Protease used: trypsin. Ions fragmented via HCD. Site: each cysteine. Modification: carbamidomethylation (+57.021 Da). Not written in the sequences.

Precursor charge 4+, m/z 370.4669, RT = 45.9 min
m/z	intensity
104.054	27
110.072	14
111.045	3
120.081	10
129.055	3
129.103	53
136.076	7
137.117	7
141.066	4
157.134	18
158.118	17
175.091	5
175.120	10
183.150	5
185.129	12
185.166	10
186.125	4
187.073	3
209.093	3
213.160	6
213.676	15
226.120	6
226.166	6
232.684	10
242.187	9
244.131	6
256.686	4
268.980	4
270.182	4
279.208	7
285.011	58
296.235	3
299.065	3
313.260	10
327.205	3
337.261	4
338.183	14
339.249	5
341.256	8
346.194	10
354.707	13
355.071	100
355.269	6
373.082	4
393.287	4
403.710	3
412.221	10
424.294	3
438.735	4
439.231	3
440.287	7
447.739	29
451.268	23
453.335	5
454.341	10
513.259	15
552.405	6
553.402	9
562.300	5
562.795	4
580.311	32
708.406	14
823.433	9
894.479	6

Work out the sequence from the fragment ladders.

The uncharged mass of the precursor at m/z 370.4669 (4+) is 1477.838 Da.

In the y series, reading runs from the C-terminus and begins at water plus a proton (19.018):
y1 175.120: +156.102 = R
y2 338.183: +163.063 = Y
y3 451.268: +113.085 = L/I
y4 580.311: +129.043 = E
y5 708.406: +128.095 = K
y6 823.433: +115.027 = D
y7 894.479: +71.046 = A
From the last y ion to the whole peptide (MH+): 584.37 = a stretch that the mass alone does not identify

Series: b; read from: N-terminus; start: a proton (1.007):
b2 242.187: +241.180 = a gap, perhaps K + L/I
b3 355.269: +113.082 = L/I
b4 454.341: +99.072 = V

b 454.341 plus y 894.479 differs from the neutral mass plus two protons by 131.03 = M

So far the sequence reads {241.180}LVMADKELYR, with masses in place of the unread parts. Leu and Ile weigh the same, so both are written L.

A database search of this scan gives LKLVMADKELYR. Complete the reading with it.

The gap of 241.180 is LK, calculated 241.179.
Calculated mass 1477.833 Da; observed 1477.838 Da.

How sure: secure
Labelled peaks: y4 (580.311), y7^2 (447.739), imm. M (104.054), y3 (451.268), y8^2 (513.259), y2 (338.183), y5 (708.406), y5^2 (354.707), b4 (454.341), y1 (175.120), y5-NH3^2 (346.194), y6^2 (412.221), y6 (823.433), b2 (242.187), int. KLV (341.256), imm. Y (136.076), y7 (894.479), b3 (355.269), y4-H2O (562.300), y7-H2O^2 (438.735), y9^2 (562.795), b3-H2O (337.261), y6-NH3^2 (403.710)